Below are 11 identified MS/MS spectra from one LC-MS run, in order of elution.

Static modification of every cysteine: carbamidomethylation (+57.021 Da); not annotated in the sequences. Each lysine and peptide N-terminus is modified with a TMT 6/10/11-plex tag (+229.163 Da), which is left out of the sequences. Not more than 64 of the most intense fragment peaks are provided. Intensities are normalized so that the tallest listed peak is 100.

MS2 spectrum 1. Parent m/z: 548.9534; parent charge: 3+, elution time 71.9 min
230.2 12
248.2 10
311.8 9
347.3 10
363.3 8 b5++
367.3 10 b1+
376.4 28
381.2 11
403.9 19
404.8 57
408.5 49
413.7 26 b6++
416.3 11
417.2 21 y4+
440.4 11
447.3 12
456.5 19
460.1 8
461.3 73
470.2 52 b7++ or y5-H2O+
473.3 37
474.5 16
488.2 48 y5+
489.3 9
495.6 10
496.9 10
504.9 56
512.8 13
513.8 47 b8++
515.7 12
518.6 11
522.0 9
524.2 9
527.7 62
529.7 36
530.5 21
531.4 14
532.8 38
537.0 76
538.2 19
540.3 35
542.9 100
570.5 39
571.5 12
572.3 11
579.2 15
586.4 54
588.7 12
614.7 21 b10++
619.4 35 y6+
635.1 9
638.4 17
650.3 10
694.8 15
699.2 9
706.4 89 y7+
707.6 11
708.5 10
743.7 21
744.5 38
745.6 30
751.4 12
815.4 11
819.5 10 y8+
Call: HFGPGTLSMANAGR (0.99)
PTMs: only the fixed ones
Theoretical neutral mass: 1643.8405 Da
Precursor mass error: -1.3 ppm
Intensity explained: 22%
Bond coverage: 7 of 13

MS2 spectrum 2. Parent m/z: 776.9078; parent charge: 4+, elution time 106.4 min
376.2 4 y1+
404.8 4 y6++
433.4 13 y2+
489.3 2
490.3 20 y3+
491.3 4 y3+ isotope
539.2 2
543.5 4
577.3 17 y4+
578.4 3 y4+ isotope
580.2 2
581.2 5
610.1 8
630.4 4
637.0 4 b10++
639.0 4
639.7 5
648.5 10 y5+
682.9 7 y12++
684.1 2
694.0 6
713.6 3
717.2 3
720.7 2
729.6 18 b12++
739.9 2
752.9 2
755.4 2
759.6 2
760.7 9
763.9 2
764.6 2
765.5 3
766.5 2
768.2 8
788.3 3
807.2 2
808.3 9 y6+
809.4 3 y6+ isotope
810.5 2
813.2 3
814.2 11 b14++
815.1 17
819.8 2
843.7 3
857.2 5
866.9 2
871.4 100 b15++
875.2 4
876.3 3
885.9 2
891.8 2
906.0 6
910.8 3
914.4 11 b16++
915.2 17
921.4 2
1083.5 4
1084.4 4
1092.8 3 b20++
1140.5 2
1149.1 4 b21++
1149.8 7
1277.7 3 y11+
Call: TALEGHTGYINAVAISPDGSLCASGGK (0.99)
PTMs: only the fixed ones
Theoretical neutral mass: 3103.6014 Da
Precursor mass error: +0.2 ppm
Intensity explained: 58%
Bond coverage: 12 of 26

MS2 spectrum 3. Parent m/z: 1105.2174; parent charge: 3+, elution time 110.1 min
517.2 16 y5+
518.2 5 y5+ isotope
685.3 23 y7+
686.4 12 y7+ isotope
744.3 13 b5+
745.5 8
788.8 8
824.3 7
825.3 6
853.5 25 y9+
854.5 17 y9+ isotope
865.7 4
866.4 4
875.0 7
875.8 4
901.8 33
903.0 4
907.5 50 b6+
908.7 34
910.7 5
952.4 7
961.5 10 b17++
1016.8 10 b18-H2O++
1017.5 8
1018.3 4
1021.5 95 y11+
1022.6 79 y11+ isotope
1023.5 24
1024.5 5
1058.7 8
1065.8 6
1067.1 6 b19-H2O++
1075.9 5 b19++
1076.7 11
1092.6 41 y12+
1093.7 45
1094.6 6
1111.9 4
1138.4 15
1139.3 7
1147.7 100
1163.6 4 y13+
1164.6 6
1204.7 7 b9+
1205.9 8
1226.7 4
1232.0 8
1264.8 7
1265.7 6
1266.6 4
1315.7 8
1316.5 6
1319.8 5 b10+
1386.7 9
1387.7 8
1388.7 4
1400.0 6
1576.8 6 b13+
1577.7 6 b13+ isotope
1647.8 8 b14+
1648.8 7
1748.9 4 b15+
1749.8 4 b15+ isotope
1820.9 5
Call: LSDAQYPSLDEGAATATETAAPAPAPAPSTGR (0.90)
PTMs: only the fixed ones
Theoretical neutral mass: 3312.6313 Da
Precursor mass error: -0.3 ppm
Intensity explained: 49%
Bond coverage: 14 of 31

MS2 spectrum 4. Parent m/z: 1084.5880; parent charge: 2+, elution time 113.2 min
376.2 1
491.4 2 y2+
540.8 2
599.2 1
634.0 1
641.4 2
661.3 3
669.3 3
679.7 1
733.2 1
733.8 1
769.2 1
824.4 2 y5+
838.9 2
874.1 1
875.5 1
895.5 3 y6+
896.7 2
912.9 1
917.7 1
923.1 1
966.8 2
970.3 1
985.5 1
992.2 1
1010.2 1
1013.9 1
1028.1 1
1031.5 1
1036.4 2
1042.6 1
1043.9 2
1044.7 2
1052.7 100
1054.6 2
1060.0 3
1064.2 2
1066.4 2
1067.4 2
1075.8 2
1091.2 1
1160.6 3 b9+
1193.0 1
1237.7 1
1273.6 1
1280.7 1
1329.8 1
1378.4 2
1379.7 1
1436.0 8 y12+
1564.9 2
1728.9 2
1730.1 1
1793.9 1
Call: M(ox)INEPTASAIAYGLDK (0.90)
PTMs: oxidation on M1
Theoretical neutral mass: 2167.1601 Da
Precursor mass error: +0.6 ppm
Intensity explained: 10%
Bond coverage: 5 of 15

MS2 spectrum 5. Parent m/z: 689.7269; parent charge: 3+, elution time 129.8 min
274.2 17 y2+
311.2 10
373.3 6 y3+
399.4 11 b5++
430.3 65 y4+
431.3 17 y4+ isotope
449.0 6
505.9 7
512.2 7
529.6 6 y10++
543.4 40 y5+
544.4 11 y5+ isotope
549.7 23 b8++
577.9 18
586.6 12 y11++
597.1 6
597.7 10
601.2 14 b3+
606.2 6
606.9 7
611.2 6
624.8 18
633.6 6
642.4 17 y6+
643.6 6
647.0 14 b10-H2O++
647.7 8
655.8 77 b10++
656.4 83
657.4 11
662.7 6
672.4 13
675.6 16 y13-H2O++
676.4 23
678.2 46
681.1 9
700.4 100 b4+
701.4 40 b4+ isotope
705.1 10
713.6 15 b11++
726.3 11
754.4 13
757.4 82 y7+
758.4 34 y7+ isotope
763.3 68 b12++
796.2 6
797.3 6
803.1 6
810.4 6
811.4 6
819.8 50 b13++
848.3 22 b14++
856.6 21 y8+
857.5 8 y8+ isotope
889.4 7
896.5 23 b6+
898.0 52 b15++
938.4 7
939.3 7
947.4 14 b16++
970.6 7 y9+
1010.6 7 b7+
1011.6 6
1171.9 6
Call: LEEVPVNSNVDVLGVVR (0.99)
PTMs: only the fixed ones
Theoretical neutral mass: 2066.1575 Da
Precursor mass error: +0.7 ppm
Intensity explained: 68%
Bond coverage: 14 of 16

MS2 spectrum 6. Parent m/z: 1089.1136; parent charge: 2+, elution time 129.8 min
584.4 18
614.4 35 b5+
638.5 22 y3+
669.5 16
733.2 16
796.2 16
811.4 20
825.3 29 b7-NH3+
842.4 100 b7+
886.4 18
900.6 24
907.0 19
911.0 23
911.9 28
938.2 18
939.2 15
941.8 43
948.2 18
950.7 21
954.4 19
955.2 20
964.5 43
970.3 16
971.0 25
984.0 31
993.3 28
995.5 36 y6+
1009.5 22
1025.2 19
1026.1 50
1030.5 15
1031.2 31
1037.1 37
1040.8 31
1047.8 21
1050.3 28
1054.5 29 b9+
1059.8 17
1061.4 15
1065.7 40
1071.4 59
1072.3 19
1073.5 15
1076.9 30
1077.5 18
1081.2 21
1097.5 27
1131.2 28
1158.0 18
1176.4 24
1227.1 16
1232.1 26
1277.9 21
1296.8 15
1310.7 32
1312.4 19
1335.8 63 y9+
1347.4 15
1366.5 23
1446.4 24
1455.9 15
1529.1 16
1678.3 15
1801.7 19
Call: AGAANLDVIQEVEYVK (0.98)
PTMs: only the fixed ones
Theoretical neutral mass: 2176.2145 Da
Precursor mass error: -0.9 ppm
Intensity explained: 19%
Bond coverage: 5 of 15

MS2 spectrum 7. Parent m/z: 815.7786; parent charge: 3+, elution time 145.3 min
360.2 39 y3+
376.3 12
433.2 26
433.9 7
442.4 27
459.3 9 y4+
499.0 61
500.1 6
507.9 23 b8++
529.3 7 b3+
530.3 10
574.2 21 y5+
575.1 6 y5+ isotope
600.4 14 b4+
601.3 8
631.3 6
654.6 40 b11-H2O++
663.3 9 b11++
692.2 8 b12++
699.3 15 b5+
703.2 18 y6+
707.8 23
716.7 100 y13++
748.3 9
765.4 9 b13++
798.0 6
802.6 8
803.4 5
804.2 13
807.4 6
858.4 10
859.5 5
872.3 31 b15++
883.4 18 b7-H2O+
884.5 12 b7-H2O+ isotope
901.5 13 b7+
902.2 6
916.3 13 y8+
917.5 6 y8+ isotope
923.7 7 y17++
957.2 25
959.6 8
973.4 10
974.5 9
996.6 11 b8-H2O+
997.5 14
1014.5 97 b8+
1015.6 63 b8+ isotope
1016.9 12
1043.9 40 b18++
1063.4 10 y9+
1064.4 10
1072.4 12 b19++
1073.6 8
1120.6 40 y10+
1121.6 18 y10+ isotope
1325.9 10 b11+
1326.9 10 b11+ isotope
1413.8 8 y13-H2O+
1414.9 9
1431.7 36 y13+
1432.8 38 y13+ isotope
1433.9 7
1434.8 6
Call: LGEAVTTIPTIGFNVEDVGQR (0.99)
PTMs: only the fixed ones
Theoretical neutral mass: 2444.3114 Da
Precursor mass error: +1.1 ppm
Intensity explained: 68%
Bond coverage: 13 of 20

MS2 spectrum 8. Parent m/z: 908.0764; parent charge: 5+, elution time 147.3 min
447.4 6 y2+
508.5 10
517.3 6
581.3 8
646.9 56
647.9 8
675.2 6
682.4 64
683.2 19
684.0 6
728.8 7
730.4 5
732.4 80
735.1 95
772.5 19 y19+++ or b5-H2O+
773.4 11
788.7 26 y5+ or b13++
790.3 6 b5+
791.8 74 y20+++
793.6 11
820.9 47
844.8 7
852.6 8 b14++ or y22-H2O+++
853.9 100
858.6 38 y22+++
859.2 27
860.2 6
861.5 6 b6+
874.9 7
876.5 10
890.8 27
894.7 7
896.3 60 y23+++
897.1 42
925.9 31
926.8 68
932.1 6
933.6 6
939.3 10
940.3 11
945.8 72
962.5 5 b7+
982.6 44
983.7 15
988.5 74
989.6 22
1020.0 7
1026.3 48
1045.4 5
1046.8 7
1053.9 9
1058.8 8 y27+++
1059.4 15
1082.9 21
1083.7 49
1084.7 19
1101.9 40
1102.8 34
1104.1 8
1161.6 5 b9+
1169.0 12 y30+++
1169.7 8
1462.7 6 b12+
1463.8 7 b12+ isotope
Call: VAM(ox)QDATAQMAVLQFINSGLPQTAVPATVHCDHLIDAK (0.90) / VAMQDATAQM(ox)AVLQFINSGLPQTAVPATVHCDHLIDAK (0.05)
Positional isomers that this scan does not fully resolve.
PTMs: oxidation on M3
Theoretical neutral mass: 4535.3381 Da
Precursor mass error: +1.7 ppm
Intensity explained: 18%
Bond coverage: 11 of 37

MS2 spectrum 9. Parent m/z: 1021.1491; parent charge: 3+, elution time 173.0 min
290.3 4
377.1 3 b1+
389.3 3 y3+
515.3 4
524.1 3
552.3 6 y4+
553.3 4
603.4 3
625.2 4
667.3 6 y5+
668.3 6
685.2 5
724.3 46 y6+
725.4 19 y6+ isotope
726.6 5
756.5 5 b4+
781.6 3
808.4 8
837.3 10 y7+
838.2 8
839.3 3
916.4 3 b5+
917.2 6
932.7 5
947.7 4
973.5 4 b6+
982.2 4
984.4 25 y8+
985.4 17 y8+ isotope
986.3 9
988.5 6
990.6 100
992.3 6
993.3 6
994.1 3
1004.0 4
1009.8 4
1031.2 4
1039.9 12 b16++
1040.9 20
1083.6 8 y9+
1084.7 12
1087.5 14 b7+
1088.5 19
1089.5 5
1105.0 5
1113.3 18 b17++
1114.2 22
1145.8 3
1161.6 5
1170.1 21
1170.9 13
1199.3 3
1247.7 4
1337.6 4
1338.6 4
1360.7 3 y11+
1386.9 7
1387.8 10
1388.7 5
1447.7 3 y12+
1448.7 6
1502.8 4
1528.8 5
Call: FFTMCGNPTTDLSNYVFLGDYVDR (0.99)
PTMs: only the fixed ones
Theoretical neutral mass: 3060.4200 Da
Precursor mass error: +1.8 ppm
Intensity explained: 34%
Bond coverage: 14 of 23

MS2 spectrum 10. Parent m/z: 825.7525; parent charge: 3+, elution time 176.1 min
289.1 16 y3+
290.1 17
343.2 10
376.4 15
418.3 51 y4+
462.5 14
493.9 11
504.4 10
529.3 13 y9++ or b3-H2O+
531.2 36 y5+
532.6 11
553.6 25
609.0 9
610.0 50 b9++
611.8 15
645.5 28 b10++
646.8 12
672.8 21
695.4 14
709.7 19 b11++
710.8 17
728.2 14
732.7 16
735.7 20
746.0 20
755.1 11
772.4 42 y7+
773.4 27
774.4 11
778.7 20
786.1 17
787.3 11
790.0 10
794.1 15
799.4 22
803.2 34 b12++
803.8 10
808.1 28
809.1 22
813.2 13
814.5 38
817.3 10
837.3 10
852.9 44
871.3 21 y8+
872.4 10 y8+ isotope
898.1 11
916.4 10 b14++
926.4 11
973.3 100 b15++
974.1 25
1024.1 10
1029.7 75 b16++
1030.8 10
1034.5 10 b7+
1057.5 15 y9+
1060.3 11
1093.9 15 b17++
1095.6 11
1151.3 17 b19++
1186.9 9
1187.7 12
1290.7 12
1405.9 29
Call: GEMTEEQALAEWVQILEGGR (0.90)
PTMs: only the fixed ones
Theoretical neutral mass: 2474.2314 Da
Precursor mass error: +1.7 ppm
Intensity explained: 43%
Bond coverage: 11 of 19

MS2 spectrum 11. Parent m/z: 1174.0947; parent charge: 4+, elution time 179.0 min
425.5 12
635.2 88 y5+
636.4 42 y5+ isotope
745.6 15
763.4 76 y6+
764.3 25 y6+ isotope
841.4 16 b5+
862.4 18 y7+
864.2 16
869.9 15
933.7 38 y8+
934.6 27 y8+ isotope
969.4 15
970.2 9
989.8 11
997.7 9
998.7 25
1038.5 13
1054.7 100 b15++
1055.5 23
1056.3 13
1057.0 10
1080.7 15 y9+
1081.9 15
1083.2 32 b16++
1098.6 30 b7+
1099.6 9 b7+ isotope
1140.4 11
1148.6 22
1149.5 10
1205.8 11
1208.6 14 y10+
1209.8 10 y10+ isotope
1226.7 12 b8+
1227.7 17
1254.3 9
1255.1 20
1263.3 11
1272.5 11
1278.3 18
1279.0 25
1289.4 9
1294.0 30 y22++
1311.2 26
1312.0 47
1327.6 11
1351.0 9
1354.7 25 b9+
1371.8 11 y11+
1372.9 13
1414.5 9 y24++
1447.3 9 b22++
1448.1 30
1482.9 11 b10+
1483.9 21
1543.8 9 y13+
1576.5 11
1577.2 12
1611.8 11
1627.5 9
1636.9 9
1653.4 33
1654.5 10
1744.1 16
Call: LQEQLQEQQQQQQQLGMDIQQIQETAYQFAVQPLSYR (0.90)
PTMs: only the fixed ones
Theoretical neutral mass: 4692.3445 Da
Precursor mass error: +1.1 ppm
Intensity explained: 50%
Bond coverage: 17 of 36

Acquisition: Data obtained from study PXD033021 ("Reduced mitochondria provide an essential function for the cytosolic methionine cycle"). Species: Paratrimastix pyriformis. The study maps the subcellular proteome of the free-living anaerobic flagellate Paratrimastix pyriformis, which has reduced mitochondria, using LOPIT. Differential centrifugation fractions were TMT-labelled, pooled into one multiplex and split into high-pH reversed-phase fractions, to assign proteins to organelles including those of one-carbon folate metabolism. Conditions of this sample: material: cells; tmt channels: differential centrifugation subcellular fractions (LOPIT). The proteins were cleaved with trypsin. Instrument = Orbitrap Fusion; fragmentation = CID. Fragment masses are of low resolution, good to about 0.5 m/z.